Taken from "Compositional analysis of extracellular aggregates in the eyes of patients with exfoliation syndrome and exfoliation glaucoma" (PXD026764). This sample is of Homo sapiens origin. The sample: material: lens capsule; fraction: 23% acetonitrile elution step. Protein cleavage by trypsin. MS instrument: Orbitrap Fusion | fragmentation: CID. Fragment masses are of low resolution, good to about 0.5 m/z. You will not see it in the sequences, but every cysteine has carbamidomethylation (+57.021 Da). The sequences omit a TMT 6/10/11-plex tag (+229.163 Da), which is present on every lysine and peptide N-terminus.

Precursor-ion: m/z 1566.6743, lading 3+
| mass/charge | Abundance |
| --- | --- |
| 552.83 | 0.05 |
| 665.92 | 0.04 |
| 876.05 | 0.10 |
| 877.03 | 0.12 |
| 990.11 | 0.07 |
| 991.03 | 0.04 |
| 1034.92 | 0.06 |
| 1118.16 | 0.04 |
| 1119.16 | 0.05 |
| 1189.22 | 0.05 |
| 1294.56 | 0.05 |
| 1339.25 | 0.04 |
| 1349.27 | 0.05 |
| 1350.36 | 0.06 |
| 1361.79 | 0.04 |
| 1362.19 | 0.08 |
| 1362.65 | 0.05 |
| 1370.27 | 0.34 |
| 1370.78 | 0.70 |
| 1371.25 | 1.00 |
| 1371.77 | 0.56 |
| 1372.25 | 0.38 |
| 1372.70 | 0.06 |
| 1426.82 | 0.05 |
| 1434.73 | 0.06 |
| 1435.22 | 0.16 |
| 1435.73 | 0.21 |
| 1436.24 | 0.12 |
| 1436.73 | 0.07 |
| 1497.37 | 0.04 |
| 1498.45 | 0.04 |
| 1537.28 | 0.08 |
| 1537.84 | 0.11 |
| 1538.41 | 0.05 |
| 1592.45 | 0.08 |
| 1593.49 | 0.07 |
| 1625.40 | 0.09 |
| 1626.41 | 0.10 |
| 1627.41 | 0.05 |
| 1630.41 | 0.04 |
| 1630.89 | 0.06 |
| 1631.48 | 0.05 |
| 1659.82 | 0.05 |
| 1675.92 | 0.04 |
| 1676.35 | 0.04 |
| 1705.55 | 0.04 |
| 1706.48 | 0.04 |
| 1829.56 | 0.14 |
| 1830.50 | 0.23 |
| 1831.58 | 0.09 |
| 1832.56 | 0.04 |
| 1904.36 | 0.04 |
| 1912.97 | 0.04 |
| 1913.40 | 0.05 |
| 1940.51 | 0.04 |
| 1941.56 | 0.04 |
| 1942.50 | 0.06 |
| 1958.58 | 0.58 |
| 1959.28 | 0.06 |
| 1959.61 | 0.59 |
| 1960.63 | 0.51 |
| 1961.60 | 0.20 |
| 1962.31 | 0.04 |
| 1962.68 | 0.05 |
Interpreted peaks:
y7+	876.05
y13+	1592.45
y14+	1705.55
y23++	1370.78
y24++	1435.22
b12+	1625.40
b14+	1829.56
b15+	1958.58
b10-NH3+	1350.36
y13+ iso1	1593.49
b12+ iso1	1626.41
y14+ iso1	1706.48
Best candidate: NVIGGFECTCEEGFEPGPM(ox)MTCEDINECAQNPLLCAFR 0.45; or NVIGGFECTCEEGFEPGPMM(ox)TCEDINECAQNPLLCAFR 0.40
Positional isomers that this scan does not fully resolve.
Organism: Homo sapiens | Measured neutral mass: 4697.001 Da